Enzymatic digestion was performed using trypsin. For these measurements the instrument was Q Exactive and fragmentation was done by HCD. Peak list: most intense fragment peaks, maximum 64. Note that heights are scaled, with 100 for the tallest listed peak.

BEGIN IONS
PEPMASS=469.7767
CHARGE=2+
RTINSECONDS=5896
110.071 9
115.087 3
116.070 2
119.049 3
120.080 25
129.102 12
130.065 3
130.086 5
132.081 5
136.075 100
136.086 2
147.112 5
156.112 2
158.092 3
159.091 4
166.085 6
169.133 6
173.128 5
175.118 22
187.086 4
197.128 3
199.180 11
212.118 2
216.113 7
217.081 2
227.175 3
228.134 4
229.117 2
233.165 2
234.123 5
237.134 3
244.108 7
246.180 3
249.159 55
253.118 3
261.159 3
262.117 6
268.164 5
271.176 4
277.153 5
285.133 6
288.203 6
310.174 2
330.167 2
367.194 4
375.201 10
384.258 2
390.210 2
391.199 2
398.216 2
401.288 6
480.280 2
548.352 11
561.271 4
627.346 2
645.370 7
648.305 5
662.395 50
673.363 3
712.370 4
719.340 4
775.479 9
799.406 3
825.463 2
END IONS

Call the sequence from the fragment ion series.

At charge 2+, a precursor m/z of 469.7767 gives a neutral mass of 937.539 Da.

The y series goes from the C-terminus, and its starting value is water plus a proton (19.018):
y1 175.118: +156.100 = R
y2 288.203: +113.085 = L/I
y3 401.288: +113.085 = L/I
y4 548.352: +147.064 = F
y5 662.395: +114.043 = N
y6 775.479: +113.084 = L/I
Gap between the last y ion and the whole peptide (MH+): 163.07 = Y

b ladder (N-terminus first), start = proton (1.007):
b2 277.153: +276.146 = a gap consistent with L/I + Y
b3 391.199: +114.046 = N

Spectrum assigned to YINFLIR (calc. 937.539 Da). The masses do not tell L from I, so that choice is not read from the ladders.

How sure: firm, 99%
Peak annotations: 120.080 [Imm-F], 136.075 [Imm-Y], 158.092 [y1-NH3], 175.118 [y1], 199.180 [int(LI-CO)], 227.175 [int(LI)], 228.134 [int(IN)], 233.165 [int(FL-CO)], 234.123 [int(NF-CO)], 249.159 [a2], 261.159 [int(FL)], 262.117 [int(NF)], 271.176 [y2-NH3], 277.153 [b2], 288.203 [y2], 375.201 [int(INF)], 384.258 [y3-NH3], 391.199 [b3], 401.288 [y3], 548.352 [y4], 645.370 [y5-NH3], 662.395 [y5], 775.479 [y6]